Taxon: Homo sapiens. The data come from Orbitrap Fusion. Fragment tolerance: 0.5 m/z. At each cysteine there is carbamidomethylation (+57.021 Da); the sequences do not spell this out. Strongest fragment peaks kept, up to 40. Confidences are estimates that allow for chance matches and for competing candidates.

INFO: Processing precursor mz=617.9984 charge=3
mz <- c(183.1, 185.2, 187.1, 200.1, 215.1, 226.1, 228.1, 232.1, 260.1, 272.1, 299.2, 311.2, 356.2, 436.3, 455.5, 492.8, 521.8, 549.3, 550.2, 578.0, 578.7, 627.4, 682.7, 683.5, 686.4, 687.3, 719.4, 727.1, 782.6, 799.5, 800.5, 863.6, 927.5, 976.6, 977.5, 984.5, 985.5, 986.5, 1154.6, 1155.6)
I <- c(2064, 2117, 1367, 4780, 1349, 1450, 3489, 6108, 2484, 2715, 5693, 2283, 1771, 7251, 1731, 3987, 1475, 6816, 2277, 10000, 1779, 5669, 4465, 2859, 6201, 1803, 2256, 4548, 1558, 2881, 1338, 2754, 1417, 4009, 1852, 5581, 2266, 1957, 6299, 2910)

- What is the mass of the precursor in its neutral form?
  From (m/z − 1.00728) × 3 we get 1850.973 Da.

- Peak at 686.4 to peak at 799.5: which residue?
  Gap 113.1: leucine or isoleucine (L/I), residue mass 113.1.

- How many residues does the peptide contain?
  Peptide length = 18 residues.

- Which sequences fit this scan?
  GDVQAQVGLGQLHLHGGR(+10.01) (0.99)

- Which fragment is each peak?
  185.2: y1
299.2: y3
436.3: y4
549.3: y5
686.4: y6
799.5: y7
927.5: y8
984.5: y9
492.8: y9²⁺
1154.6: y11
578.0: y11²⁺
627.4: y12²⁺
727.1: y14²⁺
272.1: b3
550.2: y5 M+1
687.3: y6 M+1
800.5: y7 M+1
985.5: y9 M+1
1155.6: y11 M+1

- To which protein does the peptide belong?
  Protein sel-1 homolog 1 (SEL1L, Q9UBV2), residues 371 to 388.

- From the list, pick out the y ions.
  y1, y3, y4, y5, y6, y7, y8, y9, y11, y12 and y14.